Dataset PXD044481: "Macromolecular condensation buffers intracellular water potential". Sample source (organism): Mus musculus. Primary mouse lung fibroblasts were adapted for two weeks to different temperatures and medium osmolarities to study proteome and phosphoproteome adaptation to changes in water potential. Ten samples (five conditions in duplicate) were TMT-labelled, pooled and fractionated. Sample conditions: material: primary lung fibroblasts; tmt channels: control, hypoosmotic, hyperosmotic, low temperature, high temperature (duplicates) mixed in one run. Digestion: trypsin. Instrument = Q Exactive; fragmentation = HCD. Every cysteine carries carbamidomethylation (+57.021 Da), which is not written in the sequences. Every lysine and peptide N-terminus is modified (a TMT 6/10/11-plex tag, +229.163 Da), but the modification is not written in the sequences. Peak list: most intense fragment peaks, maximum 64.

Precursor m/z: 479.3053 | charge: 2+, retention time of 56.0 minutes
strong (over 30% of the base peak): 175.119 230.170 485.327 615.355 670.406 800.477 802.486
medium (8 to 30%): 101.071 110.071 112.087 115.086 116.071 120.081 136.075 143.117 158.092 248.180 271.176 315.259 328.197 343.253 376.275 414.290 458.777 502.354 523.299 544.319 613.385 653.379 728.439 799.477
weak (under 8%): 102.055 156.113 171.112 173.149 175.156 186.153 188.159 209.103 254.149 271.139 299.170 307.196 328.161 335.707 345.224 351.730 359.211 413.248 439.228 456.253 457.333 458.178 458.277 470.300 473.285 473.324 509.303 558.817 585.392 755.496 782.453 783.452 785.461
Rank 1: IAAQGIR
Reliability: 0.80
Could also be: LAAQGIR (0.20)
Peak identities (top candidate):
m/z 101.071: immonium Q
m/z 112.087: immonium R-NH3
m/z 143.117: internal-GI-CO
m/z 158.092: y1-NH3
m/z 171.112: internal-GI
m/z 175.119: y1
m/z 230.170: whole tag
m/z 271.139: internal-AAQ
m/z 271.176: y2-NH3
m/z 299.170: internal-QGI
m/z 315.259: a1
m/z 328.161: internal-AAQG
m/z 328.197: y3-NH3
m/z 343.253: b1
m/z 345.224: y3
m/z 414.290: b2
m/z 456.253: y4-NH3
m/z 457.333: a3
m/z 470.300: p-H2O++
m/z 473.285: y4
m/z 485.327: b3
m/z 544.319: y5
m/z 585.392: a4
m/z 613.385: b4
m/z 615.355: y6
m/z 653.379: b5-NH3
m/z 670.406: b5